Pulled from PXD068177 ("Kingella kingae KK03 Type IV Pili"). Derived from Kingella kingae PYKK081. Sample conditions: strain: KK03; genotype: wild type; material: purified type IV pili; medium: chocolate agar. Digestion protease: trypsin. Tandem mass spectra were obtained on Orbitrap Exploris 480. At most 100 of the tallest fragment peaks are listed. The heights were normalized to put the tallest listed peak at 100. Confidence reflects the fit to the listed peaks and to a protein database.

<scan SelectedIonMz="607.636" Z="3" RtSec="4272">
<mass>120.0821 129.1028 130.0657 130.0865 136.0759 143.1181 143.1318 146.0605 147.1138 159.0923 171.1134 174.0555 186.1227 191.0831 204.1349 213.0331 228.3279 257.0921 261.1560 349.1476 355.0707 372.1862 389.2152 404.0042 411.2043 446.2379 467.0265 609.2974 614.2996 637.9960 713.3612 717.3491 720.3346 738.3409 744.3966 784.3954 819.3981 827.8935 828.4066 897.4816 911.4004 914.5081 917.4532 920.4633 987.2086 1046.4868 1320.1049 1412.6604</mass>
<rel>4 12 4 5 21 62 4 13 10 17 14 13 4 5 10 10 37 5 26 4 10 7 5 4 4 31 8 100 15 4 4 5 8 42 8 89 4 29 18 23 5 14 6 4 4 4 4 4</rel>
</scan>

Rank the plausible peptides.
AVNDRLDIWEYGQGGK [confident, 99%]

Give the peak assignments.
mz,ion
147.1138,y(1)
204.1349,y(2)
261.1560,y(3)
389.2152,y(4)
446.2379,y(5)
609.2974,y(6)
738.3409,y(7)
171.1134,b(2)
784.3954,b(7)
897.4816,b(8)
129.1028,y(1)-H2O
130.0865,y(1)-NH3
186.1227,y(2)-H2O
372.1862,y(4)-NH3
720.3346,y(7)-H2O
143.1181,a(2)
136.0759,imm. Y
159.0923,imm. W

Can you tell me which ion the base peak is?
Ion: y(6). m/z: 609.2974. Corresponds to the last 6 residues (YGQGGK), charge 1+.

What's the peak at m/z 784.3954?
m/z 784.3954 is assigned as b(7), that is, the first 7 residues (AVNDRLD), charge 1+.